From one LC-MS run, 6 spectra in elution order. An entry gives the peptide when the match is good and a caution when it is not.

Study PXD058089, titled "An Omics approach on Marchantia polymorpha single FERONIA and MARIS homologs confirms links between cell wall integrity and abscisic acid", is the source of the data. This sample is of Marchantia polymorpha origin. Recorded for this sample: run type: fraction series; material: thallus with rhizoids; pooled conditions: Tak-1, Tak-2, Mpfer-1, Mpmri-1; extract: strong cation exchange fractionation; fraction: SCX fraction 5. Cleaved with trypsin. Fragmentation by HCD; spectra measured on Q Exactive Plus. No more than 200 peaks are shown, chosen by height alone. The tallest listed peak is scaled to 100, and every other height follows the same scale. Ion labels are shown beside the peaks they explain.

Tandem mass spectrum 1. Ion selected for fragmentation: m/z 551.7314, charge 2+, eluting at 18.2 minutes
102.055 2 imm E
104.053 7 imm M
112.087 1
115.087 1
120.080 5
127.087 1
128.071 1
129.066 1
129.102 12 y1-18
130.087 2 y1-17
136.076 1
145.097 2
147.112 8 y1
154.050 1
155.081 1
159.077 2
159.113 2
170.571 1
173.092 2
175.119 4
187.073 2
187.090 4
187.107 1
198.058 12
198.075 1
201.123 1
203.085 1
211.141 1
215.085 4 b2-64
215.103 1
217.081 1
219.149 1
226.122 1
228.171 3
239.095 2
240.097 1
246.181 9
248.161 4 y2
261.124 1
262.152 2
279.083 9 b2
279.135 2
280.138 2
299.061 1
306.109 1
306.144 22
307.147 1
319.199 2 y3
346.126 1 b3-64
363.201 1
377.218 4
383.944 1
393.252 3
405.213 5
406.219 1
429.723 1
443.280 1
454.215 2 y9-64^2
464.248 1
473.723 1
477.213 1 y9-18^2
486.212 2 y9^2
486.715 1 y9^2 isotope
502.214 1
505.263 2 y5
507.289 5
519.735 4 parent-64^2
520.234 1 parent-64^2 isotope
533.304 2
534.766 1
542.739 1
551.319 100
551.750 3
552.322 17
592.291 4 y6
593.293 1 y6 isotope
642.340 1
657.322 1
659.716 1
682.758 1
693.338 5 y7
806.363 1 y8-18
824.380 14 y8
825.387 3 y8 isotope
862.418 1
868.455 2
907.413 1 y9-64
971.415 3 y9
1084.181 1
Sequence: MM(+15.99)MTSGEATK
Confidence: 98%

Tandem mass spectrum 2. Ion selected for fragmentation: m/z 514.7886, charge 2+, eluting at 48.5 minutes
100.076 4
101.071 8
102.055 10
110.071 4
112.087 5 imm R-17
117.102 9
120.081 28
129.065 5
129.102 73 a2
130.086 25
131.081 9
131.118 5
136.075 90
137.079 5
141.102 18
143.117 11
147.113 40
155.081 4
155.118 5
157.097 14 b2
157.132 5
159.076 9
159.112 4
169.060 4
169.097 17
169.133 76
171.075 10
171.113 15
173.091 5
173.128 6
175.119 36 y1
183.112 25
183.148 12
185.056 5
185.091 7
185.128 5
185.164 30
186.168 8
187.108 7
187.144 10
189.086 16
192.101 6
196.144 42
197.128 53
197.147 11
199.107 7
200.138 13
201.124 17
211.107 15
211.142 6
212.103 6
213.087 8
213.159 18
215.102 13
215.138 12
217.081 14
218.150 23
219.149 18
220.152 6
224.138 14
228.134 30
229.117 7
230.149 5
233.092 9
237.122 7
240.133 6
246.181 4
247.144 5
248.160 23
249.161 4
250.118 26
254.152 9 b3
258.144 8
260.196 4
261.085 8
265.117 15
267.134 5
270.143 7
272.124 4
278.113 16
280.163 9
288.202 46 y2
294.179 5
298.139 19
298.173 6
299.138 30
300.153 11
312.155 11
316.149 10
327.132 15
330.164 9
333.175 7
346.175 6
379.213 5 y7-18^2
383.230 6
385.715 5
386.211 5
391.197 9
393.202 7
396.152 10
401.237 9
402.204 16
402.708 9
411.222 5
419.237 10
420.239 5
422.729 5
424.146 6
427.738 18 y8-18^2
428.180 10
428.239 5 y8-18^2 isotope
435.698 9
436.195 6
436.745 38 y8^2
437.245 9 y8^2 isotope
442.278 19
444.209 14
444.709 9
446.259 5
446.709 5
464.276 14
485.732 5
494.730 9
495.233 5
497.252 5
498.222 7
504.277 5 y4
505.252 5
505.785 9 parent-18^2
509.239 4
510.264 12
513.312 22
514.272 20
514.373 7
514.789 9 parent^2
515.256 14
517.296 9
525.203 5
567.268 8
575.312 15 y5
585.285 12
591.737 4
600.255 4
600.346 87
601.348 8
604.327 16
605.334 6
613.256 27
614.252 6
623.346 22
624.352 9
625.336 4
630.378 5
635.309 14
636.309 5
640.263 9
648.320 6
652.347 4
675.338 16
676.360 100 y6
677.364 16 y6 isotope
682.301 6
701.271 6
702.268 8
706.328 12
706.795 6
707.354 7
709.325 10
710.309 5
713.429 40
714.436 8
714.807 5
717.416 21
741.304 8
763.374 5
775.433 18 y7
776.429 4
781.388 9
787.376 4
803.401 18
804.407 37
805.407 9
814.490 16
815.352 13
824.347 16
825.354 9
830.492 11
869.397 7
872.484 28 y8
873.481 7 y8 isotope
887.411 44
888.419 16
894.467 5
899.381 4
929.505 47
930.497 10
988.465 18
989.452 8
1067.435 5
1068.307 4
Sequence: GVPVTATDLR
Confidence: 75%
Alternatives: anything else - 25%
Another precursor seems to contribute: RPEDDPNLSALDAK [z=3] - y1 (147.113), y2 (218.150), y3 (333.175), y4 (446.259), y5 (517.296), y6 (604.327), b5 (613.256), b6 (710.309), y7 (717.416), b7 (824.347)

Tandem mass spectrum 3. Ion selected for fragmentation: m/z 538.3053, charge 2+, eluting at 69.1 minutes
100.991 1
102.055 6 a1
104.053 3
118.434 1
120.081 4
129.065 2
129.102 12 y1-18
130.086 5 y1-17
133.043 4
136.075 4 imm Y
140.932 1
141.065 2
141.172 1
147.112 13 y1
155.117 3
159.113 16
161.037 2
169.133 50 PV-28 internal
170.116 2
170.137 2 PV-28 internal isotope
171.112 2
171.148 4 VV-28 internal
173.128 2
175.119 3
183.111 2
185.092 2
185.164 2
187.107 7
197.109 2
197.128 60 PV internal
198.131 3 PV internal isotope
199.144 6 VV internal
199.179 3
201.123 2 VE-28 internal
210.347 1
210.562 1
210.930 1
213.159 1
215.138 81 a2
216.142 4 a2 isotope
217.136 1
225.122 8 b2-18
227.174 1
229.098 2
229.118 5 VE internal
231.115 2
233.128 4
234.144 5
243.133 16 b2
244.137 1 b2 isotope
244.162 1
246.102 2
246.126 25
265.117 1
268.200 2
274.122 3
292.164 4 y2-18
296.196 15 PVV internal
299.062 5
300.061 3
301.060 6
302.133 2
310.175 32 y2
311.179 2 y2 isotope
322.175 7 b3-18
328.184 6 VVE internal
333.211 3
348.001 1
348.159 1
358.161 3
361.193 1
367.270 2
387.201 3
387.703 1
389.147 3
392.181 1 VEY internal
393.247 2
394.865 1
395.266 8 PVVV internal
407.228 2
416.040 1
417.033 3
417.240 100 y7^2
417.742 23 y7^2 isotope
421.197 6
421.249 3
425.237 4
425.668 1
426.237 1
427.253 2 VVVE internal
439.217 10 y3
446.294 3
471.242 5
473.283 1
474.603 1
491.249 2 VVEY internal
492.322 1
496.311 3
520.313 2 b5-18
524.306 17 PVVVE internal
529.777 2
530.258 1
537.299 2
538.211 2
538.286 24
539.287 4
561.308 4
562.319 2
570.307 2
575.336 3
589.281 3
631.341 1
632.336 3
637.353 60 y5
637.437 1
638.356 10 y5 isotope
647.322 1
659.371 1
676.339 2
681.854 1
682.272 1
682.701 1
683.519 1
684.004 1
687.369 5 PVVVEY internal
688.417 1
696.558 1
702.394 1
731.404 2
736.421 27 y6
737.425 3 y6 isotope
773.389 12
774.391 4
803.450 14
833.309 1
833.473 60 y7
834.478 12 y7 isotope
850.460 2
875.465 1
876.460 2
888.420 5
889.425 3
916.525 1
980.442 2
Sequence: ELPVVVEYK
Confidence: 95%

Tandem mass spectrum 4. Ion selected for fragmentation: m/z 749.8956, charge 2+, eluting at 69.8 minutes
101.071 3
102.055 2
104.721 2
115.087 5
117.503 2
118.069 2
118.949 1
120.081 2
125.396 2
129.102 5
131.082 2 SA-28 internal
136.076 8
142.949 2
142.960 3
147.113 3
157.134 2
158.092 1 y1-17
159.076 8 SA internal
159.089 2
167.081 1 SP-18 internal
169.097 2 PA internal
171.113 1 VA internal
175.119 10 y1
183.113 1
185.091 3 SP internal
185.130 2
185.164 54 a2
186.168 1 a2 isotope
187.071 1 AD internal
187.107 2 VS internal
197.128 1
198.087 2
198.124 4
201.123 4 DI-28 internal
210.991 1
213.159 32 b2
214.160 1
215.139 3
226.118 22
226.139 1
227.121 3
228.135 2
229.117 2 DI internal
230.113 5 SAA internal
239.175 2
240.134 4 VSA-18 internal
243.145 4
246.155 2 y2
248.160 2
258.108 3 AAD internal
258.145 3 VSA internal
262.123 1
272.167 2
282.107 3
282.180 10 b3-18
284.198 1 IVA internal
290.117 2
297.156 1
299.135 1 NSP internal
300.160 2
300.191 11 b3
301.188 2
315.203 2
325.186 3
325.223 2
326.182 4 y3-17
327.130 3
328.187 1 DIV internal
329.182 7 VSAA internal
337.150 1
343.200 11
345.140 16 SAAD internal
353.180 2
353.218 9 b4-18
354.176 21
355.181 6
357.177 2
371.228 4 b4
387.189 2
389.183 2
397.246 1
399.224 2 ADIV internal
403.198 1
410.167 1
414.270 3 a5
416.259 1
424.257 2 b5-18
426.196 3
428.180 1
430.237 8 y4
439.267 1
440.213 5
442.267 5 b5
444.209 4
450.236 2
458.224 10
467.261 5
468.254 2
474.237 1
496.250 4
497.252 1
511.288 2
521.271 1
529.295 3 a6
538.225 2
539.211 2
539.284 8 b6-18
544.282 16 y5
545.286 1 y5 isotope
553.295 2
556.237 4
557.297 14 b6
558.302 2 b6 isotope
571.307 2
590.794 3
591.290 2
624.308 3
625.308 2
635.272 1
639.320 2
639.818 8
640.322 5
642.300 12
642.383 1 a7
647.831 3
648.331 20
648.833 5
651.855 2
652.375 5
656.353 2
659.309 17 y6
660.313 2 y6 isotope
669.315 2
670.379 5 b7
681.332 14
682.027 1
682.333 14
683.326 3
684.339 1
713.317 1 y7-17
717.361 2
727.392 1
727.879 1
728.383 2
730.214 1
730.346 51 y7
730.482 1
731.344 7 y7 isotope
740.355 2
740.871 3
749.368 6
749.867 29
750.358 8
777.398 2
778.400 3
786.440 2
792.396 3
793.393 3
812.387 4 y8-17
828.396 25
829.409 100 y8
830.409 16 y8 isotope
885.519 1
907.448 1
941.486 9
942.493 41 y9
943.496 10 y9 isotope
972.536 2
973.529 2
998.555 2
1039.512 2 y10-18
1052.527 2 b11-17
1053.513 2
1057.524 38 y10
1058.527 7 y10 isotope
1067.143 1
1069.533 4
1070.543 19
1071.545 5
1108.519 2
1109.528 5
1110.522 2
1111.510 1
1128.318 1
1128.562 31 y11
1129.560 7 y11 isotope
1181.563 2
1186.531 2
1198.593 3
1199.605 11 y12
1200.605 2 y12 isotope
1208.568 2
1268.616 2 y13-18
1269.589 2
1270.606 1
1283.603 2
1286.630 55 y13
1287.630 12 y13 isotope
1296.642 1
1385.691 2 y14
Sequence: IVSAADIVADNSPAR
Confidence: 99%

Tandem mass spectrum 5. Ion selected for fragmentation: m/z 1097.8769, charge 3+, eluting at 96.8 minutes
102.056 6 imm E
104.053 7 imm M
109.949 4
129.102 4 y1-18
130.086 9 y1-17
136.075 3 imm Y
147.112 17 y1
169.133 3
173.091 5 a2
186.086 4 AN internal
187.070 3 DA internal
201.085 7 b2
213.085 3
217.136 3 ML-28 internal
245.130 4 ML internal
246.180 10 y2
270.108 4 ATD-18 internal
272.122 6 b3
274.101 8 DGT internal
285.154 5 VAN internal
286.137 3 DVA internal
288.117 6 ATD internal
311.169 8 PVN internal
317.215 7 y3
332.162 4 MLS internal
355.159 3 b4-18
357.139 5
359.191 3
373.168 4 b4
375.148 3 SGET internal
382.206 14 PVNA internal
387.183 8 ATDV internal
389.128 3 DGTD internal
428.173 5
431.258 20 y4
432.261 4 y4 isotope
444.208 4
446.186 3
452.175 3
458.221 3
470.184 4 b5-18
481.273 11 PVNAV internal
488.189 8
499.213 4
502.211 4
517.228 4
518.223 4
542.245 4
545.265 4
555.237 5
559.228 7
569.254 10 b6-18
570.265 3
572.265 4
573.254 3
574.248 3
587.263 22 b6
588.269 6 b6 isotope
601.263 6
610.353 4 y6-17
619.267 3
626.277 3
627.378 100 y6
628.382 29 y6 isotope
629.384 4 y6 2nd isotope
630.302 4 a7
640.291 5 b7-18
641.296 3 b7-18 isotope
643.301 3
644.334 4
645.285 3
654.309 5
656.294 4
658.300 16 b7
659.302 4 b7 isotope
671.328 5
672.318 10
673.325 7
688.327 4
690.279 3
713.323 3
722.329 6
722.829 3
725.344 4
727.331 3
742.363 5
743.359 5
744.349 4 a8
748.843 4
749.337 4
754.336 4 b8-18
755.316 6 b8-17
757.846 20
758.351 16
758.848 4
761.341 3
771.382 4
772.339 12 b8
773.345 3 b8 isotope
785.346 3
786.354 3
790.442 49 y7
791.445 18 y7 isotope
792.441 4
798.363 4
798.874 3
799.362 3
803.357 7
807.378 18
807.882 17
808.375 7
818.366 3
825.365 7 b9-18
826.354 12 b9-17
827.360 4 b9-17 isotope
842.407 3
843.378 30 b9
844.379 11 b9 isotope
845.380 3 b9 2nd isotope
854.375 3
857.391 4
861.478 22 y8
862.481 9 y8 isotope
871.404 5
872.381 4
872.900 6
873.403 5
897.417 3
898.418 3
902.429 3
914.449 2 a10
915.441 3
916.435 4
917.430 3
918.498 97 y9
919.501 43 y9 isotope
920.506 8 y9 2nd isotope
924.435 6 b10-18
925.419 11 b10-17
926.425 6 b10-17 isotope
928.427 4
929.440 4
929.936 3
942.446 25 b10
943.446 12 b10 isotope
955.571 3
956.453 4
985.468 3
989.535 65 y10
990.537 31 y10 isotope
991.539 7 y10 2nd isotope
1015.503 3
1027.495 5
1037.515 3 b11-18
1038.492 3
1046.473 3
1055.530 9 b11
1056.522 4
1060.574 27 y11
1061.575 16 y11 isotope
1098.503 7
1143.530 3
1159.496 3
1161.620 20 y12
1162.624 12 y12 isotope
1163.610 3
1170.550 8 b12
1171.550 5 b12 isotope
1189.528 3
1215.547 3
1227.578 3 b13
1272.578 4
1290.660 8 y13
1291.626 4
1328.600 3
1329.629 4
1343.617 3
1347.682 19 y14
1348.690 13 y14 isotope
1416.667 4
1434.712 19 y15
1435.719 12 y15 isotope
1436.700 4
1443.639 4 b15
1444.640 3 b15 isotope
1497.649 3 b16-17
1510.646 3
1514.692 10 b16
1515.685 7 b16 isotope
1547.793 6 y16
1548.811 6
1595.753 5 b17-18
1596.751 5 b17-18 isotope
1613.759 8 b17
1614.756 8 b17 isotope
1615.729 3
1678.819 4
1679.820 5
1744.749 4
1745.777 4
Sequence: AEATDVANAVLDGTDAVMLSGETAAGAYPVNAVK
Confidence: 99%

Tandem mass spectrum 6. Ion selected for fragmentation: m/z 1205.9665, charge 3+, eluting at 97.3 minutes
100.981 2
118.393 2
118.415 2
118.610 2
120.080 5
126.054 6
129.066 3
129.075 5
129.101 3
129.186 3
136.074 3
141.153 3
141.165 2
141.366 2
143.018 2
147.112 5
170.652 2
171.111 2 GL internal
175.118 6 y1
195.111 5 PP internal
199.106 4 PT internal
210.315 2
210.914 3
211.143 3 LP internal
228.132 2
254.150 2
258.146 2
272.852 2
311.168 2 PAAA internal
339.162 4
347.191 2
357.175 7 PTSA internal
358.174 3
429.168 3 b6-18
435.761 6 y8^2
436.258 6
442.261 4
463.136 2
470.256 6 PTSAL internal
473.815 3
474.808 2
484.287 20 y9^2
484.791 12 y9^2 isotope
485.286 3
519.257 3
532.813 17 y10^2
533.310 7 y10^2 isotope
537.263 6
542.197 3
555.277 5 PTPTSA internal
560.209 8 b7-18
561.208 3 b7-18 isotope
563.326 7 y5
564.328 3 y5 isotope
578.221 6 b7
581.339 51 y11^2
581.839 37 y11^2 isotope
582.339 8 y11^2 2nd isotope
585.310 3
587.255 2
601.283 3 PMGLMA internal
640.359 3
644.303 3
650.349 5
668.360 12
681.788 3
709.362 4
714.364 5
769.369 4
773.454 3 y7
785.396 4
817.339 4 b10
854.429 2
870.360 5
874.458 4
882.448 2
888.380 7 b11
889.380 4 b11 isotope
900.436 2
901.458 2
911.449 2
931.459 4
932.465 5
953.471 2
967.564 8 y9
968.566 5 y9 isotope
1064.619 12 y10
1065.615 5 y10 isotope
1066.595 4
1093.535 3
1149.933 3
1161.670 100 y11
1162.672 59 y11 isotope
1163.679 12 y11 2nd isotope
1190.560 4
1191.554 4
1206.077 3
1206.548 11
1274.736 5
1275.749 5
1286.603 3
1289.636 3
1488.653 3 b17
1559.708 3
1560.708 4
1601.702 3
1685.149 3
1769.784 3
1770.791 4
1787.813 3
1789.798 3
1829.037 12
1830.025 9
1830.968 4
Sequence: GSGSSAMPAAAPMGLMALSVPTPTSALPPPPPLPPPPR
Confidence: 90%